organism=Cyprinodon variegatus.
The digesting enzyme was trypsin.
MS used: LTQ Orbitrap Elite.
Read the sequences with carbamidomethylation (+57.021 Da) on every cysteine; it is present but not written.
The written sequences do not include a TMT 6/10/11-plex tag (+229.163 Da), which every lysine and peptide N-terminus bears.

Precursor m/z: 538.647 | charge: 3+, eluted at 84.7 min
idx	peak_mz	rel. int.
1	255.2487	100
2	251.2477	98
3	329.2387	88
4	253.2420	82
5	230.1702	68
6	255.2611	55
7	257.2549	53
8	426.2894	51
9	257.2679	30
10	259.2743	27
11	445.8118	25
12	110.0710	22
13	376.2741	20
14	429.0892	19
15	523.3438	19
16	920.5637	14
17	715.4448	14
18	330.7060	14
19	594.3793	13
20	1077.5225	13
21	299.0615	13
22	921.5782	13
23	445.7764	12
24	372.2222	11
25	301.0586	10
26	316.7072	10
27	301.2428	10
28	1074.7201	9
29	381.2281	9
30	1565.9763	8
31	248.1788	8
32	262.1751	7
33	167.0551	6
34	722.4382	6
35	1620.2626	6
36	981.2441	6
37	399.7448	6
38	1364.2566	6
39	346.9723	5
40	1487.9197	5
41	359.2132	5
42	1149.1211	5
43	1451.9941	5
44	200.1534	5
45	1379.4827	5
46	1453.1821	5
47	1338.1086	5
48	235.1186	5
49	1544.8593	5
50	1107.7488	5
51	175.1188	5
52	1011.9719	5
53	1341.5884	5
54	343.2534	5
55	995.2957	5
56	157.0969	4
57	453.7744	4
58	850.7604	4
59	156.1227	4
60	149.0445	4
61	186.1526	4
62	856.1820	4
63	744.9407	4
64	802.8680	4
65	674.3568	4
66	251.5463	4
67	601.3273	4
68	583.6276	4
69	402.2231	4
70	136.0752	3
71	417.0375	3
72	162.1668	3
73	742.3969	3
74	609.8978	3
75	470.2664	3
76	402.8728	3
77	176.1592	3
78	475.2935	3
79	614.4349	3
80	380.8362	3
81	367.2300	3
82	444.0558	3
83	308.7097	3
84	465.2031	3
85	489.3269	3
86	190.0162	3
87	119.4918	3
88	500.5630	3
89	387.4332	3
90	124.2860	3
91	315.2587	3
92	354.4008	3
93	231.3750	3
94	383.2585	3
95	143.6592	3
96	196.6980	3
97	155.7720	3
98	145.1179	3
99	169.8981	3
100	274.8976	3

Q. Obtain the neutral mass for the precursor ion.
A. 1612.919 Da = 3 × (m/z − 1.00728).

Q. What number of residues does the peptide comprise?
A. The peptide is 10 residues long.

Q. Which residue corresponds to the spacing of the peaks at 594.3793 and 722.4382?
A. The residue matching the gap of 128.0589 is glutamine (Q), residue mass 128.0586.

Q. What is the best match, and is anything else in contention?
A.
1) VPPHTMQAFK (99%)

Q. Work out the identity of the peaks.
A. 110.0710 is Imm-H, 230.1702 is whole tag, 262.1751 is y2++, 301.2428 is a1, 329.2387 is b1, 330.7060 is b4++, 372.2222 is b5-H2O++, 376.2741 is y1, 381.2281 is b5++, 426.2894 is b2, 523.3438 is b3, 594.3793 is y3, 722.4382 is y4

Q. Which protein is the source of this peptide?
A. Carboxypeptidase A1 (A0A3Q2CNH8), residues 68 to 77.